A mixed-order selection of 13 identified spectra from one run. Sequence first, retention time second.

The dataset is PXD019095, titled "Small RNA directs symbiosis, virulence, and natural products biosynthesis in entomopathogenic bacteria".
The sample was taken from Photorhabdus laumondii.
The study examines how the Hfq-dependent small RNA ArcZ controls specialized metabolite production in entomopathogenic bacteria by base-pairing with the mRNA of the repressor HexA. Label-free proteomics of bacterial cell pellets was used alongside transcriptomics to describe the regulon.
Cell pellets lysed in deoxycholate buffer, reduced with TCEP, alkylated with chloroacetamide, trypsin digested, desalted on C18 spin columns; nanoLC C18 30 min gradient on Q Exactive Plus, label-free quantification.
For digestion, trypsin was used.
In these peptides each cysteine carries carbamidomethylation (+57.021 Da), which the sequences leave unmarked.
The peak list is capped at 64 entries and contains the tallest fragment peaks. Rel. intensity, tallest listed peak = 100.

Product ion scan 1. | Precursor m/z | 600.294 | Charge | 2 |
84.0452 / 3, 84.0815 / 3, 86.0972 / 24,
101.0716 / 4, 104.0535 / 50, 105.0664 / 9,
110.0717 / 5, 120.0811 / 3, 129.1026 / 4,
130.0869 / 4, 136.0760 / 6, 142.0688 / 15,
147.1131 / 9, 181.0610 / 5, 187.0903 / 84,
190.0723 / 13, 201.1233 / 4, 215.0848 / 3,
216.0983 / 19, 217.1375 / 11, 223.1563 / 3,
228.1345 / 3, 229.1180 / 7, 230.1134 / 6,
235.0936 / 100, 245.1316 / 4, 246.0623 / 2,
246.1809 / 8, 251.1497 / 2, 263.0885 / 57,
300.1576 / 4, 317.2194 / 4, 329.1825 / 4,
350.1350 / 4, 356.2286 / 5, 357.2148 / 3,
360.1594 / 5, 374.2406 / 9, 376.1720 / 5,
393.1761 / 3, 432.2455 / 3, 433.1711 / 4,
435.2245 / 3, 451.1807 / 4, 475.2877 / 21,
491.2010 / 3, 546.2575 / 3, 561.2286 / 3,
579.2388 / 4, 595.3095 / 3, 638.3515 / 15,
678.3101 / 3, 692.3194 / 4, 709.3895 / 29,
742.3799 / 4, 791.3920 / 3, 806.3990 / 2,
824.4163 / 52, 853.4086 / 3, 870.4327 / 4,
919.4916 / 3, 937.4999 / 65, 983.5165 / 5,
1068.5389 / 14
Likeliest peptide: MMLDAYTQVK
Match confidence: 0.99
Peak assignments: 84.05 imm(Q-NH3), 84.08 imm(K-NH3), 86.10 imm(L/I), 101.07 imm(Q), 104.05 imm(M), 129.10 y1-H2O, 130.09 y1-NH3, 136.08 imm(Y), 147.11 y1, 201.12 LD-CO internal, 217.14 ML-CO internal, 228.13 QV internal, 229.12 LD internal, 230.11 TQ internal, 235.09 a2, 245.13 ML internal, 246.18 y2, 263.09 b2, 300.16 LDA internal, 329.18 TQV internal, 350.14 DAY internal, 356.23 y3-H2O, 357.21 y3-NH3, 360.16 MLD internal, 374.24 y3, 376.17 b3, 393.18 YTQ internal, 451.18 DAYT internal, 475.29 y4, 491.20 b4, 638.35 y5, 709.39 y6, 806.40 y7-H2O, 824.42 y7, 919.49 y8-H2O, 937.50 y8, 1068.54 y9
Recorded at 37.6 min

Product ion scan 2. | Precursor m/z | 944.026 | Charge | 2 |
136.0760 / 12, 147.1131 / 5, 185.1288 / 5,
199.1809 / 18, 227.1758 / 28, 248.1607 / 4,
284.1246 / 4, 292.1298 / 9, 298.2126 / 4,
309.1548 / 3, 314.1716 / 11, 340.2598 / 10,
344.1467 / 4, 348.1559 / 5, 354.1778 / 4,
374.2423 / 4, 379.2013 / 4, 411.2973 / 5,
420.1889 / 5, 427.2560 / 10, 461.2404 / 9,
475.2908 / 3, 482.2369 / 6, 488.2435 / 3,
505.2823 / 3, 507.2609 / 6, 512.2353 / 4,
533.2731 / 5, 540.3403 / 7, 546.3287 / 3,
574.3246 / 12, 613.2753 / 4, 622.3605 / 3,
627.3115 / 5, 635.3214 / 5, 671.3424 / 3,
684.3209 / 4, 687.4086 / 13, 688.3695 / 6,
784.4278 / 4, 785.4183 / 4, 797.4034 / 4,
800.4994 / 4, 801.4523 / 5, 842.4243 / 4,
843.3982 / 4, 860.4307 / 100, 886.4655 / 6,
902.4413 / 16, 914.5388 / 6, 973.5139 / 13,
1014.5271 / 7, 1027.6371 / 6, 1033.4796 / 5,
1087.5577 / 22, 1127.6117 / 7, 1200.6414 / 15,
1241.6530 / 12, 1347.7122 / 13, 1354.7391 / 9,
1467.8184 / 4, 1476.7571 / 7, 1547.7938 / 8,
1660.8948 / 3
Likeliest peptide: LIIAEFLNIPQQQMTK
Match confidence: 0.99
Peak assignments: 147.11 y1, 185.13 IA internal, 199.18 a2, 227.18 b2, 248.16 y2, 298.21 IIA internal, 314.17 IAE internal, 340.26 b3, 348.16 AEF internal, 354.18 PQQ internal, 379.20 y3, 411.30 b4, 427.26 IIAE internal, 461.24 IAEF internal, 482.24 PQQQ internal, 507.26 y4, 540.34 b5, 613.28 PQQQM internal, 635.32 y5, 687.41 b6, 800.50 b7, 842.42 y7-H2O, 843.40 y7-NH3, 860.43 y7, 914.54 b8, 973.51 y8, 1087.56 y9, 1200.64 y10, 1347.71 y11, 1476.76 y12, 1547.79 y13
Probably mixed in: AGYQLLNLQTYFTAGVK, charge 2, m/z 944.01; its peaks: 292.13 b3, 374.24 y4, 420.19 b4, 475.29 y5, 533.27 b5, 622.36 y6, 785.42 y7, 886.47 y8, 1014.53 y9, 1127.61 y10, 1241.65 y11, 1354.74 y12, 1467.82 y13
Recorded at 71.2 min

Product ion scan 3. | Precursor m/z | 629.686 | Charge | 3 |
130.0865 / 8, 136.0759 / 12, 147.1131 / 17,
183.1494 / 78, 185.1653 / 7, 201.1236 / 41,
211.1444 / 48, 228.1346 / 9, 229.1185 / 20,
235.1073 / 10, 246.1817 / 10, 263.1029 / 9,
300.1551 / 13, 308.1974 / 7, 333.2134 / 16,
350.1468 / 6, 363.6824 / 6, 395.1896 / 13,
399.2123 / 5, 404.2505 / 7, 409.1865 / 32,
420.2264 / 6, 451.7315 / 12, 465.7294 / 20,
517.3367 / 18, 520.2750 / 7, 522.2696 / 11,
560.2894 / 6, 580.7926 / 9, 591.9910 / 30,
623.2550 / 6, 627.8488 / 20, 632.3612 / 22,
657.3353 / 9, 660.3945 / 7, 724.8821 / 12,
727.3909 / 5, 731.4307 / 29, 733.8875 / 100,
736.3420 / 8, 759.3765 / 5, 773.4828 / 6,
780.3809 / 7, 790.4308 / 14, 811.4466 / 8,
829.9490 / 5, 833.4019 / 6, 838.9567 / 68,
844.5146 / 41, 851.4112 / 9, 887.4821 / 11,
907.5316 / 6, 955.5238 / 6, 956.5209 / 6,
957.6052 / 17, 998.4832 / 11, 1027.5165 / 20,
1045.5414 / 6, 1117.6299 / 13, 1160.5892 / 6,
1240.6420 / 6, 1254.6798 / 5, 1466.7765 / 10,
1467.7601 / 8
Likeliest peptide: LPPLPDHCILVDLASVK
Match confidence: 0.99
Peak assignments: 130.09 y1-NH3, 147.11 y1, 183.15 a2, 201.12 DL-CO internal, 211.14 b2, 229.12 DL internal, 246.18 y2, 300.16 DLA internal, 308.20 b3, 333.21 y3, 350.15 PDH internal, 404.25 y4, 465.73 b8^2, 517.34 y5, 520.28 PPLPD internal, 522.27 b9^2, 560.29 PLPDH internal, 591.99 y16^3, 623.26 PDHCI internal, 627.85 y11^2, 632.36 y6, 657.34 PPLPDH internal, 724.88 y13-H2O^2, 731.43 y7, 733.89 y13^2, 736.34 PDHCIL internal, 790.43 y14^2, 829.95 y15-H2O^2, 838.96 y15^2, 844.51 y8, 887.48 y16^2, 957.61 y9, 1117.63 y10, 1254.68 y11, 1466.78 y13, 1467.76 y13 M+1
Recorded at 64.4 min

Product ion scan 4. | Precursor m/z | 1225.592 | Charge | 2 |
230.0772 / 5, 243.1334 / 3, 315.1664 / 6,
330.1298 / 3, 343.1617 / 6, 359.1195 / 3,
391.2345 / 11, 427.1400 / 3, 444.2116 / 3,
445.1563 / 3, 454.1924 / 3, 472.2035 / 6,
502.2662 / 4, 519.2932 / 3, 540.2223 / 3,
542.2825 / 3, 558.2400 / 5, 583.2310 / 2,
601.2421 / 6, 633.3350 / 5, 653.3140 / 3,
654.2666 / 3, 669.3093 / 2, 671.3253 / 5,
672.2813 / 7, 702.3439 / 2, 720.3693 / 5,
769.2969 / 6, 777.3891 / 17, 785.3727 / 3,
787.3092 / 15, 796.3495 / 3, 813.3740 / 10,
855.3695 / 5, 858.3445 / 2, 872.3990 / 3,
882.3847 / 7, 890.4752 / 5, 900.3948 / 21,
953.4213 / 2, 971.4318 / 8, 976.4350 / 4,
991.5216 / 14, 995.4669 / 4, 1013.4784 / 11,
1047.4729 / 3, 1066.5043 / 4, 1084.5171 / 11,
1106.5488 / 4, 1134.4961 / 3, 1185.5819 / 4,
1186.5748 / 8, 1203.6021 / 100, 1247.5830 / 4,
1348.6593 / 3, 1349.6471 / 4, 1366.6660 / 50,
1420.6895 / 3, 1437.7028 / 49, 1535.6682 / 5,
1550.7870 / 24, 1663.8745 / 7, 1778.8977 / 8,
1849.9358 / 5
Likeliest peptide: GGDIEEADLLAYPDTLGSNQPFK
Match confidence: 0.99
Peak assignments: 230.08 b3, 243.13 IE internal, 315.17 a4, 330.13 EEA internal, 343.16 b4, 391.23 y3, 444.21 a5, 445.16 EEAD internal, 454.19 b5-H2O, 472.20 b5, 502.27 y4-NH3, 519.29 y4, 583.23 b6-H2O, 601.24 b6, 633.34 y5, 672.28 b7, 720.37 y6, 769.30 b8-H2O, 777.39 y7, 787.31 b8, 872.40 a9, 882.38 b9-H2O, 890.48 y8, 900.39 b9, 991.52 y9, 995.47 b10-H2O, 1013.48 b10, 1066.50 b11-H2O, 1084.52 b11, 1106.55 y10, 1185.58 y11-H2O, 1186.57 y11-NH3, 1203.60 y11, 1247.58 b12, 1348.66 y12-H2O, 1349.65 y12-NH3, 1366.67 y12, 1437.70 y13, 1550.79 y14, 1663.87 y15, 1778.90 y16, 1849.94 y17
Recorded at 62.1 min

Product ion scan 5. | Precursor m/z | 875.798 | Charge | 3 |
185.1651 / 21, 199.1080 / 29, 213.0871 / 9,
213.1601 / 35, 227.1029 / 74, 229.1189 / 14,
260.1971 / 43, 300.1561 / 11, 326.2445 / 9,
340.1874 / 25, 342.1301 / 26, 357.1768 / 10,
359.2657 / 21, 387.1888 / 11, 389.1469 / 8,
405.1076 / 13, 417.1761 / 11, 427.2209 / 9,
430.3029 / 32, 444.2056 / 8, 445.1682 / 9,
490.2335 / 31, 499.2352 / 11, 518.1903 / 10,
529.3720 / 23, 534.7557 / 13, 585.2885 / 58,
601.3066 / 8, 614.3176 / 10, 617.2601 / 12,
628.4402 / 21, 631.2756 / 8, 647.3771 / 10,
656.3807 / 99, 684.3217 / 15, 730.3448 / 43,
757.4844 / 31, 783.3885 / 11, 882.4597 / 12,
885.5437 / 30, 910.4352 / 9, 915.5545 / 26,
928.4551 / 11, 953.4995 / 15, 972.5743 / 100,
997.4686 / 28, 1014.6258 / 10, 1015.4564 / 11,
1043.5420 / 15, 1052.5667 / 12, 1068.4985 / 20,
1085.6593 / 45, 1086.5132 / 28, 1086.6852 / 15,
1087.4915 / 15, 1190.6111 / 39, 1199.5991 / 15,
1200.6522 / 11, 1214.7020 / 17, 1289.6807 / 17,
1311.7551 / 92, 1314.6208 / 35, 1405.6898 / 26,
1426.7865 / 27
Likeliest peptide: VLLCDEPTSALDPELSQEVVAVLK
Match confidence: 0.99
Peak assignments: 185.17 a2, 199.11 PT internal, 213.09 DP internal, 213.16 b2, 227.10 EP internal, 229.12 LD internal, 260.20 y2, 300.16 ALD internal, 326.24 b3, 340.19 PEL internal, 342.13 DEP internal, 357.18 QEV internal, 359.27 y3, 387.19 SALD internal, 389.15 LCD internal, 405.11 CDE internal, 427.22 PELS internal, 430.30 y4, 444.21 SQEV internal, 518.19 LCDE internal, 529.37 y5, 585.29 PTSALD internal, 601.31 b5, 628.44 y6, 647.38 y12-H2O^2, 656.38 y12^2, 684.32 PELSQE internal, 730.34 b6, 757.48 y7, 885.54 y8, 910.44 b8-H2O, 928.46 b8, 972.57 y9, 997.47 b9-H2O, 1068.50 b10-H2O, 1085.66 y10, 1086.51 b10, 1199.60 b11, 1214.70 y11, 1311.76 y12, 1314.62 b12, 1426.79 y13
Recorded at 73.9 min

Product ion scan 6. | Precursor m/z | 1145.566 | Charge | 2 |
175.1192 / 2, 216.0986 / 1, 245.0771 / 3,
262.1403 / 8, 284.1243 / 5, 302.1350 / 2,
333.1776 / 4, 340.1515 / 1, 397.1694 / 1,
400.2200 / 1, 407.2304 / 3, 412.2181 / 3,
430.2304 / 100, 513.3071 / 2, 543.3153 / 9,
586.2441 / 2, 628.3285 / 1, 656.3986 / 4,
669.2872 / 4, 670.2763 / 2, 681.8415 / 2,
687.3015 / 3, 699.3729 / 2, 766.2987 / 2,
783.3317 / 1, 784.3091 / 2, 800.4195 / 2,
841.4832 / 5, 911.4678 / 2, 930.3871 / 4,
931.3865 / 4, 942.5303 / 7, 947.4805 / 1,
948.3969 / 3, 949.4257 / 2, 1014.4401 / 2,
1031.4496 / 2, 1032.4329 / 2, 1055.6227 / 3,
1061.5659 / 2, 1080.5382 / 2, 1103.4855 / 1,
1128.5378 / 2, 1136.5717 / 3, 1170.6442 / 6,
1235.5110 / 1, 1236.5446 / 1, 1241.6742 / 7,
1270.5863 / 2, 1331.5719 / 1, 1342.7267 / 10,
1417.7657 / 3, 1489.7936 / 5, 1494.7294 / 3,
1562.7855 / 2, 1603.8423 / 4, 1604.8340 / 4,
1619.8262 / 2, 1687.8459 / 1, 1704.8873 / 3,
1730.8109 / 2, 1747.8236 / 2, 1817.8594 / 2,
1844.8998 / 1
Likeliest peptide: EDLGGNTNFTADITGQLIPADK
Match confidence: 0.99
Peak assignments: 216.10 NT internal, 245.08 b2, 262.14 y2, 284.12 PAD internal, 333.18 y3, 340.15 b3-H2O, 397.17 b4-H2O, 400.22 ITGQ internal, 412.22 y4-H2O, 430.23 y4, 543.32 y5, 586.24 b6, 656.40 y6, 669.29 b7-H2O, 670.28 b7-NH3, 687.30 b7, 783.33 b8-H2O, 784.31 b8-NH3, 841.48 y8, 930.39 b9-H2O, 931.39 b9-NH3, 942.53 y9, 948.40 b9, 1031.45 b10-H2O, 1032.43 b10-NH3, 1055.62 y10, 1136.57 precursor-H2O^2, 1170.64 y11, 1235.51 b12, 1241.67 y12, 1331.57 b13-NH3, 1342.73 y13, 1489.79 y14, 1603.84 y15, 1604.83 y15 M+1, 1687.85 y16-NH3, 1704.89 y16, 1730.81 b17-NH3, 1747.82 b17
Recorded at 59.8 min

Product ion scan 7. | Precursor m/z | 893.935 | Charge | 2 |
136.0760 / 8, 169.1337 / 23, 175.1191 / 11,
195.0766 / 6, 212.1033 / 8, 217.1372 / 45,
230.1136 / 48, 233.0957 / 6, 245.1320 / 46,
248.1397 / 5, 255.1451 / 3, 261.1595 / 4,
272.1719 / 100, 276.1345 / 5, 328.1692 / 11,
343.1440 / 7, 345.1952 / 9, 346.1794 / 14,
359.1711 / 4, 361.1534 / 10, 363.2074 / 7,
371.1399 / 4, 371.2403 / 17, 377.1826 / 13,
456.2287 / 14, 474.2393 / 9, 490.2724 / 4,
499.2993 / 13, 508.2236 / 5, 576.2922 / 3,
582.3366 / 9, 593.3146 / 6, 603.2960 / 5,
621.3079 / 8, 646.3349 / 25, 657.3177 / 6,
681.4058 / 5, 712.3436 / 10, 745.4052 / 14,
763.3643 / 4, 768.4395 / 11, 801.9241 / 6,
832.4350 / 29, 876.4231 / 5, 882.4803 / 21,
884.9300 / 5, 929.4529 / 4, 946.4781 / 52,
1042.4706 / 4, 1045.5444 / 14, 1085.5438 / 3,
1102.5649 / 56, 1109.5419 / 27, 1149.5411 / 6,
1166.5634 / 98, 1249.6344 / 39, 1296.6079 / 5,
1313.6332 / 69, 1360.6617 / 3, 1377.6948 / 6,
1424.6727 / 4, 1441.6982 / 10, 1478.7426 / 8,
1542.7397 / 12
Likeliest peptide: LMTQFGYNSVM(+15.99)QVPR
Match confidence: 0.99
Peak assignments: 136.08 imm(Y), 175.12 y1, 212.10 TQ-H2O internal, 217.14 a2, 230.11 TQ internal, 233.10 MT internal, 245.13 b2, 248.14 QF-CO internal, 255.15 y2-NH3, 272.17 y2, 276.13 QF internal, 328.17 b3-H2O, 343.14 MTQ-H2O internal, 346.18 b3, 359.17 TQF-H2O internal, 361.15 MTQ internal, 371.24 y3, 377.18 TQF internal, 456.23 b4-H2O, 474.24 b4, 499.30 y4, 508.22 MTQF internal, 582.34 y5-CH4SO, 593.31 a5, 603.30 b5-H2O, 621.31 b5, 646.33 y5, 657.32 y11^2, 681.41 y6-CH4SO, 712.34 y12-H2O^2, 745.41 y6, 763.36 y13-NH3^2, 768.44 y7-CH4SO, 832.44 y7, 882.48 y8-CH4SO, 884.93 precursor-H2O^2, 929.45 y8-NH3, 946.48 y8, 1042.47 b9, 1045.54 y9-CH4SO, 1102.56 y10-CH4SO, 1109.54 y9, 1149.54 y10-NH3, 1166.56 y10, 1249.63 y11-CH4SO, 1296.61 y11-NH3, 1313.63 y11, 1377.69 y12-CH4SO, 1424.67 y12-NH3, 1441.70 y12, 1478.74 y13-CH4SO, 1542.74 y13
Recorded at 42.3 min

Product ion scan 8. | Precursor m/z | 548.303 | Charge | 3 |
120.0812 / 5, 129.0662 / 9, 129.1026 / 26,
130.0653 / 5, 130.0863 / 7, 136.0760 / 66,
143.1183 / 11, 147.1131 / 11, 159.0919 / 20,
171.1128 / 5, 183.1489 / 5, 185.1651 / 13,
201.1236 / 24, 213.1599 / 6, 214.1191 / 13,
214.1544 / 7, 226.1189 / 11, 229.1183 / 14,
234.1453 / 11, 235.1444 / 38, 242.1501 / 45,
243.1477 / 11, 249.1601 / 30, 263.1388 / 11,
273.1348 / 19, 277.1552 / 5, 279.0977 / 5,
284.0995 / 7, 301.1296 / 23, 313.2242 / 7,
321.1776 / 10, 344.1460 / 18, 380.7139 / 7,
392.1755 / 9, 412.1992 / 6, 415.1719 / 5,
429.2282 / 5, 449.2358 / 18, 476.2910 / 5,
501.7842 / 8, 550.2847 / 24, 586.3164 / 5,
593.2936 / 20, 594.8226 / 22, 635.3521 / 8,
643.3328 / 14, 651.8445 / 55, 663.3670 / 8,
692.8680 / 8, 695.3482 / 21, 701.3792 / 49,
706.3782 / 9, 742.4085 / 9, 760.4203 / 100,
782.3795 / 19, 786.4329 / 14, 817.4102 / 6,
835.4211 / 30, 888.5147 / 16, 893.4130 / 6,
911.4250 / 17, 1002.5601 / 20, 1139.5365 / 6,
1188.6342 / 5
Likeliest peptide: AGIVNWNKPLTGASSK
Match confidence: 0.99
Peak assignments: 129.07 b2, 129.10 y1-H2O, 130.09 y1-NH3, 143.12 GI-CO internal, 147.11 y1, 159.09 imm(W), 171.11 GI internal, 185.17 IV-CO internal, 213.16 IV internal, 214.12 VN internal, 214.15 a3, 234.15 y2, 242.15 b3, 243.15 NK internal, 273.13 NW-CO internal, 301.13 NW internal, 321.18 y3, 380.71 y8^2, 415.17 NWN internal, 429.23 WNK internal, 449.24 y5, 501.78 y10^2, 550.28 y6, 594.82 y11^2, 643.33 y12-NH3^2, 651.84 y12^2, 663.37 y7, 692.87 y13-NH3^2, 701.38 y13^2, 742.41 y8-H2O, 760.42 y8, 786.43 y15^2, 888.51 y9, 1002.56 y10, 1188.63 y11
Probably mixed in: LYDLDIESPGHEQK, charge 3, m/z 548.60; its peaks: 277.16 b2, 392.18 b3, 695.35 y6, 782.38 y7, 911.43 y8, 1139.54 y10
Recorded at 32.8 min

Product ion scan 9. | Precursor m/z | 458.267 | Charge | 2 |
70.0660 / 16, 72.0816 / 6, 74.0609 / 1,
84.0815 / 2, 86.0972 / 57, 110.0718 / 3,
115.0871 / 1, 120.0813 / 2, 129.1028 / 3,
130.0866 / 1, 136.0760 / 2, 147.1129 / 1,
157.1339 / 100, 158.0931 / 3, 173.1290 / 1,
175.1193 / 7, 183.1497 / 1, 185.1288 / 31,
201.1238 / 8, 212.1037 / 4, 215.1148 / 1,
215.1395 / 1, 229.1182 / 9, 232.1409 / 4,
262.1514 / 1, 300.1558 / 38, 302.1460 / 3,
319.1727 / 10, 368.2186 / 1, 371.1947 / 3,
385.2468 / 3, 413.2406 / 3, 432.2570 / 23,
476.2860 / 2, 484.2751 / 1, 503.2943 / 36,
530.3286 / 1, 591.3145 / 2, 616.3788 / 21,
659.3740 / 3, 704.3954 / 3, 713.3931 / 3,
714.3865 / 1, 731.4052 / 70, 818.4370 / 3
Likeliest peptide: AIDLALSGR
Match confidence: 0.99
Peak assignments: 86.10 imm(L/I), 157.13 a2, 158.09 y1-NH3, 173.13 LS-CO internal, 175.12 y1, 185.13 b2, 201.12 LS internal, 215.11 y2-NH3, 229.12 ID internal, 232.14 y2, 300.16 b3, 302.15 y3-NH3, 319.17 y3, 385.25 a4, 413.24 b4, 432.26 y4, 484.28 b5, 503.29 y5, 616.38 y6, 713.39 y7-H2O, 714.39 y7-H2O M+1, 731.41 y7
Recorded at 32.9 min

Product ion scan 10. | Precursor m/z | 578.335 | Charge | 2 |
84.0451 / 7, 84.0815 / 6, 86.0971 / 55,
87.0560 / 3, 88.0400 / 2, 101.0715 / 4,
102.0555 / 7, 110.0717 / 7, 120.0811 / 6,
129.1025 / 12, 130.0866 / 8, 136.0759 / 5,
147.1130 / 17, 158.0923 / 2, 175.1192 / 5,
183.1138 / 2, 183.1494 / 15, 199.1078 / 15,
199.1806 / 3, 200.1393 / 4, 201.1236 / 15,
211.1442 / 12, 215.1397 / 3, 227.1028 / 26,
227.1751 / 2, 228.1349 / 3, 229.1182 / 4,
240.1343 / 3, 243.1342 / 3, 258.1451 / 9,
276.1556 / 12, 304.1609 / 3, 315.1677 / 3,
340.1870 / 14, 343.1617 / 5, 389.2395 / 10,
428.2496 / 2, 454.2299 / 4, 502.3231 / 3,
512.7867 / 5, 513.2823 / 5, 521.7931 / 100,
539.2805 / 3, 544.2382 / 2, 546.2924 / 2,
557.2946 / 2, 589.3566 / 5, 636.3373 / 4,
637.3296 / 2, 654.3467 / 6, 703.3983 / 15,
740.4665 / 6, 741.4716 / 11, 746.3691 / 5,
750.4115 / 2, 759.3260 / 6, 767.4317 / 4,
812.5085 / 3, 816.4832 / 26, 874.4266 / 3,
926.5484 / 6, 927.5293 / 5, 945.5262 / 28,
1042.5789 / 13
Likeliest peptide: LPELNSIIEK
Match confidence: 0.99
Peak assignments: 84.05 imm(E-H2O), 84.08 imm(K-NH3), 86.10 imm(L/I), 87.06 imm(N), 102.06 imm(E), 129.10 y1-H2O, 130.09 y1-NH3, 147.11 y1, 183.11 SI-H2O internal, 183.15 a2, 199.11 PE-CO internal, 199.18 II-CO internal, 200.14 LN-CO internal, 201.12 SI internal, 211.14 b2, 215.14 EL-CO internal, 227.10 PE internal, 227.18 II internal, 228.13 LN internal, 243.13 EL internal, 258.15 y2-H2O, 276.16 y2, 315.17 LNS internal, 340.19 b3, 389.24 y3, 428.25 LNSI internal, 454.23 PELN internal, 502.32 y4, 512.79 y9-H2O^2, 513.28 y9-NH3^2, 521.79 y9^2, 589.36 y5, 636.34 b6-H2O, 637.33 b6-H2O M+1, 654.35 b6, 703.40 y6, 767.43 b7, 816.48 y7, 945.53 y8, 1042.58 y9
Recorded at 46.8 min

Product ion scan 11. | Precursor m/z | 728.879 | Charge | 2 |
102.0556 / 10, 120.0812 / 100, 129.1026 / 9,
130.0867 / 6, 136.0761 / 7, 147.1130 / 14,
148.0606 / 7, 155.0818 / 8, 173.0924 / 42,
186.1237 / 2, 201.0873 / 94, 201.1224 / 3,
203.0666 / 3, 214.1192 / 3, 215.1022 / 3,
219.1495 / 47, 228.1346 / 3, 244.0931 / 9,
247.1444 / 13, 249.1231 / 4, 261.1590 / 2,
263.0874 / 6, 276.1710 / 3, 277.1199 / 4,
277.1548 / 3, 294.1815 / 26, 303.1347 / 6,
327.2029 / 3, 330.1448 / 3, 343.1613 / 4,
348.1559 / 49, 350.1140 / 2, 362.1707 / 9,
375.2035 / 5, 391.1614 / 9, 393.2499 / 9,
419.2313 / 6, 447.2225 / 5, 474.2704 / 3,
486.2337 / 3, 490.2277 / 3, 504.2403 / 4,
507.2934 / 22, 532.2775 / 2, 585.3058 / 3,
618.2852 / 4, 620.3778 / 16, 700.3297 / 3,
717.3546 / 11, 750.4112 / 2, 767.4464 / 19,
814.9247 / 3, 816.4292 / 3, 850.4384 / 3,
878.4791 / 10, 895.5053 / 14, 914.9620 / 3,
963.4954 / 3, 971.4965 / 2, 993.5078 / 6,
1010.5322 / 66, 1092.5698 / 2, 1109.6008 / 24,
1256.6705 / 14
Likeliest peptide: AEFVDQFLNVFK
Match confidence: 0.99
Peak assignments: 102.06 imm(E), 120.08 imm(F), 129.10 y1-H2O, 130.09 y1-NH3, 147.11 y1, 173.09 a2, 186.12 NV-CO internal, 201.09 b2, 214.12 NV internal, 215.10 VD internal, 219.15 FV-CO internal, 228.13 LN internal, 244.09 DQ internal, 247.14 FV internal, 249.12 EF-CO internal, 261.16 FL internal, 276.17 y2-H2O, 277.12 EF internal, 277.15 y2-NH3, 294.18 y2, 327.20 LNV internal, 330.14 b3-H2O, 343.16 VDQ internal, 348.16 b3, 362.17 FVD internal, 375.20 FLN internal, 391.16 DQF internal, 393.25 y3, 419.23 a4, 447.22 b4, 474.27 FLNV internal, 490.23 FVDQ internal, 504.24 DQFL internal, 507.29 y4, 620.38 y5, 767.45 y6, 878.48 y7-NH3, 895.51 y7, 993.51 y8-NH3, 1010.53 y8, 1092.57 y9-NH3, 1109.60 y9, 1256.67 y10
Recorded at 73.0 min

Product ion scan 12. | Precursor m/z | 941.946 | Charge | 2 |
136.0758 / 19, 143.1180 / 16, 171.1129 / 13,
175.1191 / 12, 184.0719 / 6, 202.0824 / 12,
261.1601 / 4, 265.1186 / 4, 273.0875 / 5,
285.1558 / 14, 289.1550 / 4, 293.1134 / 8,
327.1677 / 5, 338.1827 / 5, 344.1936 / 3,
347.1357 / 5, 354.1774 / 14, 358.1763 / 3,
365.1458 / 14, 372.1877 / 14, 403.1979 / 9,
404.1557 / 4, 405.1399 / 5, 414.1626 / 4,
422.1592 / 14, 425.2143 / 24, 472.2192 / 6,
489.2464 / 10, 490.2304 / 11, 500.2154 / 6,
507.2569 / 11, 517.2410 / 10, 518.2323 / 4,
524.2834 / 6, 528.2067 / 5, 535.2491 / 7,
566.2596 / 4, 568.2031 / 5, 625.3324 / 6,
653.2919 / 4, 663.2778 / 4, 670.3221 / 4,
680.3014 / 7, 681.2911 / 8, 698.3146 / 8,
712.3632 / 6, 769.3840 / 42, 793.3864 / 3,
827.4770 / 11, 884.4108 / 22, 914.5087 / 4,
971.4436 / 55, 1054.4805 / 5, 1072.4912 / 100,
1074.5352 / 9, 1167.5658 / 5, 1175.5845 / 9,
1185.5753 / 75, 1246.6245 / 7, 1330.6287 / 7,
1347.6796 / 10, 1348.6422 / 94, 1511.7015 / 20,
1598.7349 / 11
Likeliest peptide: GINSYYLTSDGSTVSYR
Match confidence: 0.99
Peak assignments: 136.08 imm(Y), 143.12 a2, 171.11 b2, 175.12 y1, 184.07 NS-H2O internal, 202.08 NS internal, 285.16 b3, 338.18 y2, 344.19 a4, 347.14 NSY-H2O internal, 354.18 b4-H2O, 365.15 NSY internal, 372.19 b4, 414.16 SYY internal, 425.21 y3, 507.26 y4-NH3, 517.24 b5-H2O, 524.28 y4, 528.21 NSYY internal, 535.25 b5, 625.33 y5, 670.32 a6, 680.30 b6-H2O, 681.29 b6-NH3, 698.31 b6, 712.36 y6, 769.38 y7, 793.39 b7-H2O, 884.41 y8, 971.44 y9, 1054.48 y10-H2O, 1072.49 y10, 1167.57 y11-H2O, 1185.58 y11, 1330.63 y12-H2O, 1348.64 y12, 1511.70 y13, 1598.73 y14
Recorded at 39.2 min

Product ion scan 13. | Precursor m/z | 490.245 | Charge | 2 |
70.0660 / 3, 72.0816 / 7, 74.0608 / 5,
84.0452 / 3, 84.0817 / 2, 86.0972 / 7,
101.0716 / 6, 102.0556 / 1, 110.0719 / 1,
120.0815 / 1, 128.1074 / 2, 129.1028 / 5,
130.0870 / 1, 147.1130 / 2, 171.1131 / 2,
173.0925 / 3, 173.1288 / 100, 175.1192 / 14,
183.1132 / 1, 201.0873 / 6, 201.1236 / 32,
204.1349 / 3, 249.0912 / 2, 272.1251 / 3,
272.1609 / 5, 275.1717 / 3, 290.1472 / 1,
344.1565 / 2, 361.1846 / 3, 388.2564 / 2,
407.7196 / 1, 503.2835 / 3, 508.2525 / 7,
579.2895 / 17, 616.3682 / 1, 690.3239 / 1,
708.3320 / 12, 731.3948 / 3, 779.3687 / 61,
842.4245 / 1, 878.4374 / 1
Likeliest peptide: TVAEAFADR
Match confidence: 0.99
Peak assignments: 72.08 imm(V), 74.06 a1, 84.05 imm(E-H2O), 102.06 imm(E), 120.08 imm(F), 171.11 VA internal, 173.09 AE-CO internal, 173.13 a2, 175.12 y1, 183.11 b2-H2O, 201.09 AE internal, 201.12 b2, 272.13 AEA internal, 272.16 b3, 290.15 y2, 344.16 y3-NH3, 361.18 y3, 508.25 y4, 579.29 y5, 708.33 y6, 779.37 y7, 878.44 y8
Recorded at 22.5 min